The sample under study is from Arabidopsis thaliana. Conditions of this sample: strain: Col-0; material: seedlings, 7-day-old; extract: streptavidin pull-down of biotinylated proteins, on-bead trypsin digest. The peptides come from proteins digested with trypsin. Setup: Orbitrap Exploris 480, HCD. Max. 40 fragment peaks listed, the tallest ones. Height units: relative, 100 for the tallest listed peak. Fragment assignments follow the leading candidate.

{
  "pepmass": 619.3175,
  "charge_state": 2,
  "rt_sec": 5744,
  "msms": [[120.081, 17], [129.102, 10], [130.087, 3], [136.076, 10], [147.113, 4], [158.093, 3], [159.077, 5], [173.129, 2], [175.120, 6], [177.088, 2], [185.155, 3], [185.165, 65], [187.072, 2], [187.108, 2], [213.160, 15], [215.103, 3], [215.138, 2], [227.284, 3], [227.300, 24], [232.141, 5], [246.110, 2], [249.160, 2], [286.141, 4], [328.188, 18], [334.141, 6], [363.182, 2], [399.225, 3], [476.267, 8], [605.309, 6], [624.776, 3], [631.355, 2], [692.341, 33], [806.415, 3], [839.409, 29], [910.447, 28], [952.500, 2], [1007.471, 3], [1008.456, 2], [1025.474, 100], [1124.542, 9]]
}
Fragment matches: y1 +R at 175.12; y2 +G at 232.14; y3 +M at 363.18; y4 +L at 476.27; y5 +E at 605.31; y6 +S at 692.34; y7 +F at 839.41; y8 +A at 910.45; y9 +D at 1025.47; y10 +V at 1124.54; b2 +LV at 213.16; b3 +D at 328.19; b4 +A at 399.23; y1-NH3 at 158.09; y9-H2O at 1007.47; y9-NH3 at 1008.46; a2 at 185.17; int DA-CO at 159.08; int DA at 187.07; int VD-CO at 187.11; int VD at 215.10; int VDA at 286.14; int DAF at 334.14; imm. F at 120.08
Candidate sequences:
  LVDAFSELMGR (prob. 99%)
Mods: none | Formula: C54H88N14O17S | Matched intensity: 83% | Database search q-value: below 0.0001 | Stretches of unproven order: none